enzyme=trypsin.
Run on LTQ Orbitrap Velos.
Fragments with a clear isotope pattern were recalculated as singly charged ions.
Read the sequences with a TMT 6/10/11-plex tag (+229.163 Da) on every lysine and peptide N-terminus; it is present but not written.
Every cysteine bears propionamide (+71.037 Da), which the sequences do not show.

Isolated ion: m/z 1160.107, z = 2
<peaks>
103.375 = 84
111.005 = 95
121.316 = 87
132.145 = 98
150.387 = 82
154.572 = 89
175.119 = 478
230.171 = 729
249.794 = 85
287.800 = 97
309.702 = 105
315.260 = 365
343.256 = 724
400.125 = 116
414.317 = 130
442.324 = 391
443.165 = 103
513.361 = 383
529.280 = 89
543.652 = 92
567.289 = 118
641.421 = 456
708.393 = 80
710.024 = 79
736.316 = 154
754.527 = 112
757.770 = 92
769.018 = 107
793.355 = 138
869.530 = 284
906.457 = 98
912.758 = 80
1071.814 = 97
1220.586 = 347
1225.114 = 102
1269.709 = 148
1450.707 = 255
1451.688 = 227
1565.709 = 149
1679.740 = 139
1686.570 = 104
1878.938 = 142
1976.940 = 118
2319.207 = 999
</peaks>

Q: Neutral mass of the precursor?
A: 2318.199 Da, from (m/z − 1.00728) × 2.

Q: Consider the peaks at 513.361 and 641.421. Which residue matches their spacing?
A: Subtraction gives 128.060, which matches the residue mass of glutamine (Q) (128.059).

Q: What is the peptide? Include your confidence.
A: LVAQLDTEGIGSLGPGYEDR
Conf.: very high

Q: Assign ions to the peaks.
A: 175.119 (y1), 230.171 (intact tag), 315.260 (a1), 343.256 (b1), 442.324 (b2), 513.361 (b3), 641.421 (b4), 736.316 (y6), 793.355 (y7), 869.530 (b6), 1220.586 (y12), 1269.709 (b10), 1565.709 (y15), 1976.940 (y19), 2319.207 (precursor)